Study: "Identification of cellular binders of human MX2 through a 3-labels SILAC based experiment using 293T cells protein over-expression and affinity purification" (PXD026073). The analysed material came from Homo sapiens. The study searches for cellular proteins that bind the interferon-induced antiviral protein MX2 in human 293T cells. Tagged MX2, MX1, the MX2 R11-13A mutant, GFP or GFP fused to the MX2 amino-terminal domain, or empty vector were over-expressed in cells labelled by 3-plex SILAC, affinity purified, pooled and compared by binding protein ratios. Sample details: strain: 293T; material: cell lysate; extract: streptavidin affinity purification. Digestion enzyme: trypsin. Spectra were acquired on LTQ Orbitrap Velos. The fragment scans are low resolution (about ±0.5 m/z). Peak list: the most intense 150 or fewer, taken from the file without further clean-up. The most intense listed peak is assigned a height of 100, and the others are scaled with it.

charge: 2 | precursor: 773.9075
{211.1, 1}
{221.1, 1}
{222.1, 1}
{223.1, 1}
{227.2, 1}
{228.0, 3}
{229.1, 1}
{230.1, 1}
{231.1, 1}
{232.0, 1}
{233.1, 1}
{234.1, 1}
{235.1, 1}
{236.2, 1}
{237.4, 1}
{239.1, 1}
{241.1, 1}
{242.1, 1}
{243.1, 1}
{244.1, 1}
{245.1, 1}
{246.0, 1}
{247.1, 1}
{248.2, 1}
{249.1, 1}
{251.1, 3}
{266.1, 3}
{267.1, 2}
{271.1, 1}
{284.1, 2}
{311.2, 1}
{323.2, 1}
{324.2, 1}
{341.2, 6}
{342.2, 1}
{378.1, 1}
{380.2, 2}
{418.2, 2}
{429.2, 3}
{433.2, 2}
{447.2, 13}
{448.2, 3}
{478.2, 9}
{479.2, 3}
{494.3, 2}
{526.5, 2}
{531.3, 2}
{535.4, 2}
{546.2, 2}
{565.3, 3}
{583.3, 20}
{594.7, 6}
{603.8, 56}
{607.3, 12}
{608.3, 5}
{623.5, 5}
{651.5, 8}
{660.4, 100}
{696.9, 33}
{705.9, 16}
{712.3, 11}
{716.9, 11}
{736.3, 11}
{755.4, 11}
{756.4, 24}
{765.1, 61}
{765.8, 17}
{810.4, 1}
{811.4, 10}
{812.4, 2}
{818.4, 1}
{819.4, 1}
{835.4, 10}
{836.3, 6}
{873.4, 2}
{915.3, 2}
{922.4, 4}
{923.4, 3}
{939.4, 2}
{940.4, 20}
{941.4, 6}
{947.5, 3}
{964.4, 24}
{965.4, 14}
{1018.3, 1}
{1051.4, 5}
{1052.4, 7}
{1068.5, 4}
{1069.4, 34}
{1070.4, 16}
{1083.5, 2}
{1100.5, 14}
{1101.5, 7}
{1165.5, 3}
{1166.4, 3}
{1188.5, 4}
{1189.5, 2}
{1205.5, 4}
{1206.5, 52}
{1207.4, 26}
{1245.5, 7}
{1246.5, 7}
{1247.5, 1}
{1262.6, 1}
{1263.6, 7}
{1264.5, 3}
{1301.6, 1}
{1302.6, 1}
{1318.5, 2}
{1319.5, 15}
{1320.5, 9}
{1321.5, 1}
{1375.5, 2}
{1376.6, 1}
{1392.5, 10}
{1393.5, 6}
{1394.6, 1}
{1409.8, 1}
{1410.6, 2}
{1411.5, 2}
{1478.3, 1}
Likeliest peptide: NIIHEEVEK(+8.01)YEK(+8.01)
Chance of being right: 99%
Chemical formula: C56[13C]12H107N13[15N]4O23; Calculated monoisotopic mass: 1545.8010 Da; Cleavages seen: 11 of 11; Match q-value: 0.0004; From protein: Interferon-induced GTP-binding protein Mx2 (MX2, P20592); Taxon: Homo sapiens
Matched peaks: 660.4 [y10++]; 765.1 [p-H2O++]; 603.8 [y9++]; 1206.5 [y9]; 1069.4 [y8]; 696.9 [b11++]; 1207.4 [y9 iso1]; 964.4 [b8]; 583.3 [y4]; 940.4 [y7]; 765.8 [p-NH3++]; 1070.4 [y8 iso1]; 1319.5 [y10]; 965.4 [b8 iso1]; 1100.5 [b9]; 447.2 [y3]; 607.3 [b5]; 716.9 [y11++]; 736.3 [b6]; 712.3 [y5]; 835.4 [b7]; 811.4 [y6]; 1320.5 [y10 iso1]; 478.2 [b4]; 651.5 [y10-H2O++]; 1101.5 [b9 iso1]; 1263.6 [b10]; 1245.5 [b10-H2O]; 1052.4 [y8-NH3]; 941.4 [y7 iso1]; 836.3 [b7 iso1]; 341.2 [b3]; 1051.4 [y8-H2O]; 608.3 [b5 iso1]; 1188.5 [y9-H2O]; 922.4 [y7-H2O]; 1264.5 [b10 iso1]; 429.2 [y3-H2O]; 565.3 [y4-H2O]; 266.1 [y2-H2O]; 448.2 [y3 iso1]; 228.0 [b2]; 479.2 [b4 iso1]; 947.5 [b8-NH3]; 812.4 [y6 iso1]; 535.4 [y8++]; 1083.5 [b9-NH3]